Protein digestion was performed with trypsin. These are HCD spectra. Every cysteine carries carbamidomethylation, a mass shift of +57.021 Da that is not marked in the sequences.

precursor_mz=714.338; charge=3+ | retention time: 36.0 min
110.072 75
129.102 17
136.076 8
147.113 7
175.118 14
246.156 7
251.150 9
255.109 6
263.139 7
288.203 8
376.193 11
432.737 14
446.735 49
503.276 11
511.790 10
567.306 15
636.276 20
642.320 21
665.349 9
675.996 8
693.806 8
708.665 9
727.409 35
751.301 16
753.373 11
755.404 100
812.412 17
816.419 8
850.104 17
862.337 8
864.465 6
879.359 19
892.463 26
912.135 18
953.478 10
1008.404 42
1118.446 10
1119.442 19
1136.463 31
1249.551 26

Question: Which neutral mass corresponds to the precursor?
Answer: Result 2139.992 Da; calc: (m/z − 1.00728) × 3.

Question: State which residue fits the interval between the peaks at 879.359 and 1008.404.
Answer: The observed gap, 129.045, agrees with the residue mass of glutamate (E), 129.043.

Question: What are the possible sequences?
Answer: {"DRLEGAIHLQEQDMENSR": "99%"}

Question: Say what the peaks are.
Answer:
y1: 175.118
y3: 376.193
y5: 636.276
y6: 751.301
y7: 879.359
y8: 1008.404
y9: 1136.463
y10: 1249.551
y11²⁺: 693.806
y17³⁺: 675.996
b6: 642.320
b7: 755.404
b8: 892.463
b8²⁺: 446.735
b9²⁺: 503.276
b10²⁺: 567.306
b13²⁺: 753.373
y7-NH3: 862.337
y9-H2O: 1118.446
y9-NH3: 1119.442
b2-NH3: 255.109
a7: 727.409
a8: 864.465
p-NH3³⁺: 708.665
int. IH: 251.150
imm H: 110.072